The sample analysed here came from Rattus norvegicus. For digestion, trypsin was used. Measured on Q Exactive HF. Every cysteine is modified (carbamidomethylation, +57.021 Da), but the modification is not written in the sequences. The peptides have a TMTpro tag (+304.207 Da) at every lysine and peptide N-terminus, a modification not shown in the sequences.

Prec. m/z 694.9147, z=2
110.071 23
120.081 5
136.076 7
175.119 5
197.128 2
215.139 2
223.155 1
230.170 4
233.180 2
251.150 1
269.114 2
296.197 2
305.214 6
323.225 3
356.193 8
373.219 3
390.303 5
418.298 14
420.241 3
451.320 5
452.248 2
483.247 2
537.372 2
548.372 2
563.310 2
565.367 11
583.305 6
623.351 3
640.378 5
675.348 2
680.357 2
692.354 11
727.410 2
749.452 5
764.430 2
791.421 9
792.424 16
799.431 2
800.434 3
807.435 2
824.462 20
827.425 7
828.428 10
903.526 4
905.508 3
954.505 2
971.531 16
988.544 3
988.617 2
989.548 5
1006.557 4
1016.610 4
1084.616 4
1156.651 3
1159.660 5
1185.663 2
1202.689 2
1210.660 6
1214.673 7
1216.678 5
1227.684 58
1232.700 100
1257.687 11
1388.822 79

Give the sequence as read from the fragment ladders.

For precursor m/z 694.9147 and charge 2+: neutral mass 1387.815 Da.

From a start of water plus a proton (19.018), the y ions read from the C-terminal end:
y1 175.119: +156.101 = R
y3 373.219: +198.100 = perhaps P + T (order unknown)
y? 640.378: +267.159 = unidentified residues
y? 727.410: +87.032 = S
y? 824.462: +97.052 = P
y? 971.531: +147.069 = F
Beyond the last y ion, up to the whole peptide (MH+): 417.29 = L/I with the terminal +304.21

b series, read from the N-terminus, beginning at a proton (1.007):
b1 418.298: +417.291 = L/I with the terminal +304.21
b2 565.367: +147.069 = F
b4 749.452: +184.085 = perhaps P + S (order unknown)
b6 903.526: +154.074 = perhaps G + P (order unknown)
b7 1016.610: +113.084 = L/I
From: last b ion; to: whole peptide (MH+ - H2O); difference: 354.20 = unidentified residues

That gives LFPS{154.074}L{198.100}R; these steps do not settle the rest. Leu and Ile weigh the same, so both are written L.

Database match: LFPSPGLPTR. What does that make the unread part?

Gap 154.074 -> PG (154.074)
Gap 198.100 -> PT (198.100)
The whole peptide comes to 1387.815 Da, against 1387.815 measured.

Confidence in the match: 0.99
Annotation:
- 120.081: immonium F
- 175.119: y1
- 305.214: tag ion
- 356.193: y3-NH3
- 373.219: y3
- 390.303: a1
- 418.298: b1
- 452.248: int PSPGL
- 537.372: a2
- 565.367: b2
- 623.351: y6-NH3
- 640.378: y6
- 727.410: y7
- 749.452: b4
- 807.435: y8-NH3
- 824.462: y8
- 903.526: b6
- 954.505: y9-NH3
- 971.531: y9
- 988.617: a7
- 1016.610: b7
- 1388.822: p
Looks chimeric with: GGGSEVITIYS [z=2] - y2 269.114, y4 483.247, b4 563.310, b5 692.354, b6 791.421